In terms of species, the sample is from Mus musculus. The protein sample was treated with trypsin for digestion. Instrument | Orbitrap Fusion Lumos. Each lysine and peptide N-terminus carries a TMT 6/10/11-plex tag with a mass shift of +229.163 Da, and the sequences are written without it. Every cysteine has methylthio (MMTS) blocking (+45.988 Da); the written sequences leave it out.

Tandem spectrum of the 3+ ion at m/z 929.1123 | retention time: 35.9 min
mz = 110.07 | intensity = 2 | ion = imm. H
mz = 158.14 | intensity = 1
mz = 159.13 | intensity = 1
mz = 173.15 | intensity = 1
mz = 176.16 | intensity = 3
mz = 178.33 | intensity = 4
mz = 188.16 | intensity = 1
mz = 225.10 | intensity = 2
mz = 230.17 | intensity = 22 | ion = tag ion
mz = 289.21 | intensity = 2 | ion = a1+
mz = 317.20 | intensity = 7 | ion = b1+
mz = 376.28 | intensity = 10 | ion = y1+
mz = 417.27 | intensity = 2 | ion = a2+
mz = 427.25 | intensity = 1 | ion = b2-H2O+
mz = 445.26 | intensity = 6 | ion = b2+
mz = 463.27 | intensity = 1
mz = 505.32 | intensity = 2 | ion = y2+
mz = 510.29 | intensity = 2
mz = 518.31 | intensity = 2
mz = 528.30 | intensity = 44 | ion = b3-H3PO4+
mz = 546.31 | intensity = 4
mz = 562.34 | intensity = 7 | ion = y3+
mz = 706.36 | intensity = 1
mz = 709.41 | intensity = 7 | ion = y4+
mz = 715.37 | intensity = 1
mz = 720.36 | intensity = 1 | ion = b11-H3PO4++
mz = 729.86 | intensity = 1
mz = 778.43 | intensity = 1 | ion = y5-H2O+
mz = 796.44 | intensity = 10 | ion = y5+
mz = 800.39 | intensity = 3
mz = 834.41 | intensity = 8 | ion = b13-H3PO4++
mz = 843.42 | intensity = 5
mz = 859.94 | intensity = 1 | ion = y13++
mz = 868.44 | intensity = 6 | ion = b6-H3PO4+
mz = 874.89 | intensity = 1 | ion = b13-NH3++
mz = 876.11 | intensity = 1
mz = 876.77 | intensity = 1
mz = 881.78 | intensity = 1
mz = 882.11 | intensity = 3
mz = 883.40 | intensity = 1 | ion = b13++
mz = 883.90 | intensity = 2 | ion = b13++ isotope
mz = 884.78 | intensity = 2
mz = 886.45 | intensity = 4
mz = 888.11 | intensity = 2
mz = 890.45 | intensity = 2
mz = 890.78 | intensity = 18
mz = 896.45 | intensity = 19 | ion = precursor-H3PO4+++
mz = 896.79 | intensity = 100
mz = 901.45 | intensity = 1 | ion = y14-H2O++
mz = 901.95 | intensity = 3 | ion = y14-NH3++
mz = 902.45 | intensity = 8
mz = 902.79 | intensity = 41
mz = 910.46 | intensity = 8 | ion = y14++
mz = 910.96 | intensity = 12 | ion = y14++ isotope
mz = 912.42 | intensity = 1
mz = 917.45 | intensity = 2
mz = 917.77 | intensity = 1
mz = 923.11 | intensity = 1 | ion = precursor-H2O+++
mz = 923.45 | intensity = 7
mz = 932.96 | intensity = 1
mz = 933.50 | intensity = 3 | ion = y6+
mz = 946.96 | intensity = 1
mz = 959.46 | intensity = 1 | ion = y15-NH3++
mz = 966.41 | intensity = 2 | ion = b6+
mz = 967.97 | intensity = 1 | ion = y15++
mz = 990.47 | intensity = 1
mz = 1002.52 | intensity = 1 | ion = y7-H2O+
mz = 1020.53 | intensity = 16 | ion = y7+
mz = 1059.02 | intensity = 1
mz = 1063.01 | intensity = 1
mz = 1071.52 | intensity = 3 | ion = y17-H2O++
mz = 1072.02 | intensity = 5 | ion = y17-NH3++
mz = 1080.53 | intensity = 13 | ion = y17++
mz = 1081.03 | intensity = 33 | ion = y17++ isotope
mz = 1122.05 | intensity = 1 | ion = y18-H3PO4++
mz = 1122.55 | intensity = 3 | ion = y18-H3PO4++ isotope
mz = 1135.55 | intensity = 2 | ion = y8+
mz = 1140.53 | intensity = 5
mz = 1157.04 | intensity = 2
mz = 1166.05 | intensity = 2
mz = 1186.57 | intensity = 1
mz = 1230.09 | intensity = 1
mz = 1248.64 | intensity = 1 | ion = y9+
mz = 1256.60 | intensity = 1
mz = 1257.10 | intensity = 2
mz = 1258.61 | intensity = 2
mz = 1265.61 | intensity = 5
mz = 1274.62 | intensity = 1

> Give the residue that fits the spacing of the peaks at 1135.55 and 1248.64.
They sit 113.09 apart, and that matches leucine or isoleucine (L/I) (residue mass 113.08).

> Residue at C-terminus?
Residue: lysine (K).

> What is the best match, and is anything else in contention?
#1 SQT[+79.9663]PQDTNRAEIDSHSFGEK (0.98)

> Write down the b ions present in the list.
b1, b2, b6 and b13.